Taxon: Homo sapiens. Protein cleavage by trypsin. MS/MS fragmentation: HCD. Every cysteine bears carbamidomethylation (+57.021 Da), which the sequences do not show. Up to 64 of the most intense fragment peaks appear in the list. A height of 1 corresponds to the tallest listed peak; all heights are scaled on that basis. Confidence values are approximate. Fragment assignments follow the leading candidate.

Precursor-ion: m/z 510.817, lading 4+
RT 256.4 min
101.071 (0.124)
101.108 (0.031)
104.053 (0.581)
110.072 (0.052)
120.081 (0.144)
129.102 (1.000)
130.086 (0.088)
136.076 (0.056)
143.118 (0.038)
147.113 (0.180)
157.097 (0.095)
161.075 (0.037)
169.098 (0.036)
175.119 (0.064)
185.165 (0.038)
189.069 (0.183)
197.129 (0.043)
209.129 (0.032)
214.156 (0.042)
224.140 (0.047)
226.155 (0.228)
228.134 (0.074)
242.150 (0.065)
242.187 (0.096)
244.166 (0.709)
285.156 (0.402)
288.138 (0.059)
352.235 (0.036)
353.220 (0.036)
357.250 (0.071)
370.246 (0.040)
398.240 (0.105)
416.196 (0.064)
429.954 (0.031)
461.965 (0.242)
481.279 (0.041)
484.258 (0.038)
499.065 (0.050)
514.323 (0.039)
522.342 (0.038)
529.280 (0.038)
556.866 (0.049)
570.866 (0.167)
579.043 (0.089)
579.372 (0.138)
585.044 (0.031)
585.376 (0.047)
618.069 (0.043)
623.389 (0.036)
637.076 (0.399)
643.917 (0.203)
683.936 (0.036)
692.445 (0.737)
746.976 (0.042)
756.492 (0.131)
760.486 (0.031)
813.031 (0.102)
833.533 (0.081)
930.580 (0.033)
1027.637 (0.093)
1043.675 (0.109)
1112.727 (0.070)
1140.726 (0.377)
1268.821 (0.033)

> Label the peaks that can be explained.
147.11,y1
244.17,y2
357.25,y3
643.92,y12 2+
692.45,y13 2+
461.97,y13 3+
756.49,y14 2+
813.03,y15 2+
585.04,y16 3+
618.07,y17 3+
637.08,y18 3+
189.07,b2
288.14,b3
416.20,b4
529.28,b5
129.10,y1-H2O
130.09,y1-NH3
226.16,y2-H2O
683.94,y13-NH3 2+
161.08,a2
157.10,int. GV
169.10,int. PA
214.16,int. QL-CO
228.13,int. VQ
242.15,int. QL
242.19,int. LK
285.16,int. GVQ
370.25,int. QLK
398.24,int. GVQL
101.07,immonium Q
101.11,immonium K
104.05,immonium M
585.38,y16 3+ 13C

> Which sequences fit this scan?
MGVQLKPPALRPKPAVLPK (confidence 0.99)

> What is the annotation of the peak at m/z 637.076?
m/z 637.076: y18 3+, the last 18 residues (GVQLKPPALRPKPAVLPK), charge 3+.

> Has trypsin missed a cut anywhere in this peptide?
Missed cleavages: none.

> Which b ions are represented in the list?
b2, b3, b4 and b5.

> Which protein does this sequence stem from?
SLIT-ROBO Rho GTPase-activating protein 1 (SRGAP1, Q7Z6B7), residues 1046 to 1064.